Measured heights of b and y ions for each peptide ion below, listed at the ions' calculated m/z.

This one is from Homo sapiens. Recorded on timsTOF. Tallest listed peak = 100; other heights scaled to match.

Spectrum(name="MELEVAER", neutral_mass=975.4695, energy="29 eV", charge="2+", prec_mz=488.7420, ms2={261.090: (42, "b2"), 374.174: (32, "b3"), 375.199: (23, "y3"), 474.267: (49, "y4"), 603.310: (40, "y5"), 716.394: (100, "y6"), 845.436: (32, "y7")})

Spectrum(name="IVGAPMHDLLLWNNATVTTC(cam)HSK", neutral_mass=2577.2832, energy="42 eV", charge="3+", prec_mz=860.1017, ms2={270.181: (26, "b3"), 341.218: (52, "b4"), 371.204: (33, "y3"), 416.703: (20, "y7 2+"), 438.271: (30, "b5"), 467.744: (26, "b9 2+"), 502.745: (26, "y9 2+"), 524.286: (63, "b10 2+"), 531.234: (36, "y4"), 569.312: (18, "b6"), 580.828: (45, "b11 2+"), 616.788: (29, "y11 2+"), 632.282: (30, "y5"), 673.868: (35, "b12 2+"), 706.370: (19, "b7"), 709.828: (41, "y12 2+"), 730.890: (40, "b13 2+"), 733.330: (75, "y6"), 766.370: (34, "y13 2+"), 787.911: (62, "b14 2+"), 821.397: (10, "b8"), 822.912: (32, "y14 2+"), 823.430: (34, "b15 2+"), 832.398: (39, "y7"), 873.953: (30, "b16 2+"), 879.454: (15, "y15 2+"), 923.488: (28, "b17 2+"), 933.446: (100, "y8"), 934.482: (26, "b9"), 1004.483: (36, "y9"), 1005.497: (32, "y17 2+"), 1047.566: (56, "b10"), 1118.526: (43, "y10"), 1119.543: (31, "y19 2+"), 1160.650: (60, "b11"), 1183.573: (57, "y21 2+"), 1216.596: (22, "b22 2+"), 1232.569: (23, "y11"), 1233.107: (26, "y22 2+"), 1346.729: (10, "b12"), 1418.648: (4, "y12"), 1460.772: (5, "b13"), 1531.732: (11, "y13")})

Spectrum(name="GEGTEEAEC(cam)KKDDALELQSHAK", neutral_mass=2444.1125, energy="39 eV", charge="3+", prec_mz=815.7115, ms2={244.093: (49, "b3"), 355.209: (79, "y3"), 442.241: (47, "y4"), 667.780: (67, "b12 2+"), 674.263: (77, "b7"), 683.383: (37, "y6"), 725.294: (52, "b13 2+"), 803.305: (47, "b8"), 812.426: (68, "y7"), 817.354: (100, "b15 2+"), 821.914: (76, "y14 2+"), 886.436: (99, "y15 2+"), 921.954: (61, "y16 2+"), 925.510: (62, "y8"), 986.476: (42, "y17 2+"), 996.547: (75, "y9"), 1050.997: (73, "y18 2+"), 1111.574: (41, "y10"), 1130.031: (65, "y20 2+")})

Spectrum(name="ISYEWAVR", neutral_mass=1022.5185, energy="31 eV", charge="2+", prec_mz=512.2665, ms2={274.187: (36, "y2"), 345.224: (31, "y3"), 531.304: (33, "y4"), 660.346: (83, "y5"), 823.410: (98, "y6"), 910.442: (100, "y7")})

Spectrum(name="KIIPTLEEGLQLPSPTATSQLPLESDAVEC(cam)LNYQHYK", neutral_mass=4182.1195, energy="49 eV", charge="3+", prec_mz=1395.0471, ms2={447.235: (78, "y3"), 666.455: (100, "b6"), 795.497: (42, "b7"), 924.540: (30, "b8"), 981.562: (55, "b9"), 983.454: (58, "y16 2+"), 1109.620: (41, "b21 2+"), 1158.146: (85, "b22 2+"), 1519.873: (9, "b14")})